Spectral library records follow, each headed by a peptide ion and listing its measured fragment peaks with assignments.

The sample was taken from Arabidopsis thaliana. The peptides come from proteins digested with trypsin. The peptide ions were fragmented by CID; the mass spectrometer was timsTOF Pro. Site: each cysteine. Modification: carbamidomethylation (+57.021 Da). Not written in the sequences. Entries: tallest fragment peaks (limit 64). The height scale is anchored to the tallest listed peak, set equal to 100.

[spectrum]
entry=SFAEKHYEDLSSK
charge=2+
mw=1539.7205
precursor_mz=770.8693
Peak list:
207.112 3 "a2"
207.119 1
241.030 1
256.094 1
291.170 2
306.145 1 "b3"
321.191 2
417.183 2 "b4-18"
434.266 3 "y4"
434.279 2
435.193 1 "b4"
489.738 2 "y8^2"
544.759 2
549.308 4
566.753 2
572.803 1
597.306 1
599.319 1
610.786 1 "b10^2"
612.799 1
618.697 3
629.314 1
632.295 1
653.830 2 "y11^2"
653.847 2
654.831 2
660.340 2
679.814 2
682.338 2 "b6-18"
689.330 2
698.791 1
699.337 2
701.355 1
707.322 2
710.381 2
719.856 1
727.370 1 "y12^2"
727.854 2
753.352 1
753.863 1
761.872 2 "prec-18^2"
763.815 3
763.882 2
772.831 1
786.385 1
807.394 2
834.426 1
841.391 3 "y7"
884.462 1
952.414 1
978.460 2 "y8"
978.504 1
986.435 1
1089.544 2 "y9-17"
1106.556 3 "y9"
1107.491 2 "b9"
1288.621 1 "y11-18"
1540.753 100
Reliability: 0.99

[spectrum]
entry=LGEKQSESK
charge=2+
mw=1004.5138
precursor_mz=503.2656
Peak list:
234.156 2
235.149 2
240.150 2
254.168 2
284.166 3
311.167 2
345.181 2 "y3-18"
346.175 4
353.695 4 "y6^2"
364.187 2
367.165 2
393.714 2
400.697 3
409.214 6 "y7-18^2"
418.716 2
419.204 3
423.699 3
425.224 3
428.224 2
428.715 5
438.196 4
443.225 3
443.241 2
447.216 3
450.220 12 "y4"
451.242 3
473.243 4 "internal EKQS"
492.221 2
494.246 2
494.285 2
496.214 3
530.253 3
530.267 2
538.319 2
556.308 5 "b5"
556.327 5
560.264 18 "y5-18"
578.284 24 "y5"
580.325 3
584.276 2
597.314 2
613.321 2
631.305 4
641.297 2
642.276 2
643.356 7 "b6"
688.352 2 "y6-18"
706.386 28 "y6"
707.375 3
744.395 2 "a7"
746.350 3
772.378 5 "b7"
772.398 6
792.456 3
812.390 2
818.388 3 "y7-17"
835.423 20 "y7"
835.457 3
859.429 12 "b8"
874.422 4 "y8-18"
874.440 15
892.455 62 "y8"
987.533 15
1005.534 100 "prec"
Reliability: 0.99